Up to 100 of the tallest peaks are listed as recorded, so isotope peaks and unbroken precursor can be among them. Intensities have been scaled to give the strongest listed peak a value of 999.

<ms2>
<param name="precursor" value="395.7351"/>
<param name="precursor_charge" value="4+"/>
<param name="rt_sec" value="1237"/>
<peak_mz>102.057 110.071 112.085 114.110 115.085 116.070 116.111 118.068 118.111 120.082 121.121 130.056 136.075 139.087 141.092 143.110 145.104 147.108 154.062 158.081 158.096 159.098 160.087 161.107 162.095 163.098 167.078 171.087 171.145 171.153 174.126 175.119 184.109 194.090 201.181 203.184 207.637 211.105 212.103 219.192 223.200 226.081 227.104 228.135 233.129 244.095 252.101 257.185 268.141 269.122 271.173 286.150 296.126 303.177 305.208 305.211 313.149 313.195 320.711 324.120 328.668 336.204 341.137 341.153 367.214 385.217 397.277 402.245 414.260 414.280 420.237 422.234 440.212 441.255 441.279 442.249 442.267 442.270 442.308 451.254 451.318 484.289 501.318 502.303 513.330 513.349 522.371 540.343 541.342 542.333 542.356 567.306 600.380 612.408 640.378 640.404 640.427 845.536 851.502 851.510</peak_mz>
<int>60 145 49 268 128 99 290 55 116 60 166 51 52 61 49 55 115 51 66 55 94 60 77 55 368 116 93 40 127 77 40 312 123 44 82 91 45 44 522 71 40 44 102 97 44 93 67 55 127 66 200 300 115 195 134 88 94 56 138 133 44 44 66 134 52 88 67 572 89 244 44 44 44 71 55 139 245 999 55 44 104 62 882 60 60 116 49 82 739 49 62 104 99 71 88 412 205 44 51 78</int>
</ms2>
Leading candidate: (itraq8)-HVVPNEVVVQR
Probability correct: 0.99
Close rivals: n/a
Modifications: an iTRAQ 8-plex tag on the N-terminus
Molecular formula: C63[13C]7H118N21[15N]O19
Calculated monoisotopic mass: 1578.9149 Da
Error: -2.3 ppm
Bond coverage: 10 of 10
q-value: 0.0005
Neutral mass: 1578.911 Da
Residues the ladder does not order: none
Labelled peaks: 110.071: Imm-H, 114.110: tag reporter, 116.111: tag reporter, 118.111: tag reporter, 121.121: tag reporter, 175.119: y1+, 184.109: int(PN-CO), 212.103: int(PN), 228.135: int(VQ), 271.173: b2++, 286.150: y2-NH3+, 303.177: y2+, 305.211: intact tag, 320.711: b3++, 385.217: y3-NH3+, 402.245: y3+, 414.280: a1+, 422.234: y7++, 440.212: int(VPNE), 442.270: b1+, 484.289: y4-NH3+, 501.318: y4+, 513.349: a2+, 541.342: b2+, 600.380: y5+, 612.408: a3+, 640.404: b3+, 851.502: b5+

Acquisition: Organism: Felis catus. Digestion protease: trypsin. Tandem mass spectra were obtained on TripleTOF 5600.